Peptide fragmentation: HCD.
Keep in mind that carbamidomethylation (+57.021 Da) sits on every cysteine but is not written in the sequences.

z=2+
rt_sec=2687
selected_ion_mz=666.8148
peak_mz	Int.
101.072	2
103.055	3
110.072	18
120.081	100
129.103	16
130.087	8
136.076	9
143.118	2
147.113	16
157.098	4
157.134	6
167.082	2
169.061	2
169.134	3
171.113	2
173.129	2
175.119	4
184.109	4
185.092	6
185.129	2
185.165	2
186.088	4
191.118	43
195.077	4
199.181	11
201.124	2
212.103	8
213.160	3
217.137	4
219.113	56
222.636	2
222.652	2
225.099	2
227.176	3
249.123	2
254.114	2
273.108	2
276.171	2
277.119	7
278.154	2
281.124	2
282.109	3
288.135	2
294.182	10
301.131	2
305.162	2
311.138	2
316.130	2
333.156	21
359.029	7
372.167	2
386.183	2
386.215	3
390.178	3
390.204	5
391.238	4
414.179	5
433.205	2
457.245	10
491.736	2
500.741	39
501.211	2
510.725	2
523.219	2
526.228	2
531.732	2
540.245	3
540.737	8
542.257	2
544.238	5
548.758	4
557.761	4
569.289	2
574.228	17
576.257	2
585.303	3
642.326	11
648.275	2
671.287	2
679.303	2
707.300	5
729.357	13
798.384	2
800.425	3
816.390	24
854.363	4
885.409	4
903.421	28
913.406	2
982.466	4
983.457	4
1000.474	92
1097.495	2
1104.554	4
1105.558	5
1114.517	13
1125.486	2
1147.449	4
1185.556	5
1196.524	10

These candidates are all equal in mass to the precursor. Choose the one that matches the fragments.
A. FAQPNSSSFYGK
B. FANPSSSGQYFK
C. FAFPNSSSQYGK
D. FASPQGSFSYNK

B fits best. Tally of matched b and y ions: 5 for A, 15 for B, 5 for C and 5 for D.

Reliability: 99%
Ion assignments: 101.072: Imm-Q | 120.081: Imm-F | 129.103: y1-18 | 130.087: y1-17 | 136.076: Imm-Y | 147.113: y1 | 157.098: int(PS-28) | 167.082: int(PS-18) | 184.109: int(NP-28) | 185.092: int(PS) | 186.088: int(AN) | 191.118: a2 | 212.103: int(NP) | 219.113: b2 | 276.171: y2-18 | 294.182: y2 | 305.162: a3 | 311.138: int(YF) | 316.130: b3-17 | 333.156: b3 | 457.245: y3 | 491.736: y9-18^2 | 500.741: y9^2 | 544.238: int(PSSSGQ) | 548.758: y10-18^2 | 557.761: y10^2 | 585.303: y4 | 642.326: y5 | 729.357: y6 | 798.384: y7-18 | 816.390: y7 | 885.409: y8-18 | 903.421: y8 | 982.466: y9-18 | 983.457: y9-17 | 1000.474: y9 | 1097.495: y10-17 | 1114.517: y10 | 1185.556: y11